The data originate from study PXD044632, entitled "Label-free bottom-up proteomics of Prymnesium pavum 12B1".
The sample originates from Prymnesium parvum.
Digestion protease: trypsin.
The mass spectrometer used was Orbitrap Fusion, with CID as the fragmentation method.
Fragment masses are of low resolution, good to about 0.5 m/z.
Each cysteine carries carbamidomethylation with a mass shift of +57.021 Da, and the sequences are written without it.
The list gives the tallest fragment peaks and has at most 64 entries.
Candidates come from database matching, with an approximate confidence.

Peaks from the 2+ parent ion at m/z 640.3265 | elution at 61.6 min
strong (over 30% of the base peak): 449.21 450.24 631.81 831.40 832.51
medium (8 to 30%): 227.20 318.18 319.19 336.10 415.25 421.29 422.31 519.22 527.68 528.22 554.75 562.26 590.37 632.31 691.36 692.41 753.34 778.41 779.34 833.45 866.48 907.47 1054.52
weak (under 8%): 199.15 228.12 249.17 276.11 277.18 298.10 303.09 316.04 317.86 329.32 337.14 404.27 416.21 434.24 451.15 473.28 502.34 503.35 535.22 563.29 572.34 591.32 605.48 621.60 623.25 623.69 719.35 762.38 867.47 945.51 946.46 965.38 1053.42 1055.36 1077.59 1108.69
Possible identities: {"ILFQSEGSDVGK": 0.90}
Modified residues: none | Monoisotopic mass: 1278.6456 Da | Precursor mass error: -5.6 ppm | Cleavages seen: 5 of 11 | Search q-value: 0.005 | Taxon: Prymnesium parvum | Stretches of unproven order: F3-Q4, G7-D9, V10-K12
Fragment matches: a2 (199.15); b2 (227.20); y3 (303.09); b4 (502.34); y10^2+ (527.68); y6 (562.26); b5-17 (572.34); p-18^2+ (631.81); y7 (691.36); y7 M+1 (692.41); y8 (778.41); y10 (1053.42)